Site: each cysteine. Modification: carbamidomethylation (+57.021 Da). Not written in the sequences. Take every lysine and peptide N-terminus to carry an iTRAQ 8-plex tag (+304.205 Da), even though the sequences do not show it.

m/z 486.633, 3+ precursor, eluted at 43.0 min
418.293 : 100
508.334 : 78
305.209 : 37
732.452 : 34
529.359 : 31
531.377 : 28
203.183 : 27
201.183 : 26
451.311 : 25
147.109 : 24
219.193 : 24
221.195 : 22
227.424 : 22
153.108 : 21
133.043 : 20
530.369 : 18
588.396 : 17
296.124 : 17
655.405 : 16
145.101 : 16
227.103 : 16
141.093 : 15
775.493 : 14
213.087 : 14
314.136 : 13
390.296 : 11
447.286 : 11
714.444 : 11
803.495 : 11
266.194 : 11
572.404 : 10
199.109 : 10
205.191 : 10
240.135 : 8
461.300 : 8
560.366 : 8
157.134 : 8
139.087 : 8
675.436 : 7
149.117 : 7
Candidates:
#1 ILGSGAFGK	confident, 99%
Chemical formula: C53[13C]14H112N16[15N]2O17
Share of listed intensity explained: 48%
Measured neutral mass: 1456.877 Da
Fragment ions:
451.311	y1 +K
508.334	y2 +G
655.405	y3 +F
418.293	b1 +I
531.377	b2 +L
588.396	b3 +G
675.436	b4 +S
732.452	b5 +G
803.495	b6 +A
714.444	b5-H2O
390.296	a1
775.493	a6
305.209	whole tag

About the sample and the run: The origin of the sample is Capra hircus. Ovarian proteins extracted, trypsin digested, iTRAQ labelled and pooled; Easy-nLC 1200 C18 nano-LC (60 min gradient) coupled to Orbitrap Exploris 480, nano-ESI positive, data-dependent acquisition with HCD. Sample conditions: strain: Anhui white goat; material: ovary; itraq mix: prepubertal and pubertal ovaries. The digesting enzyme was trypsin.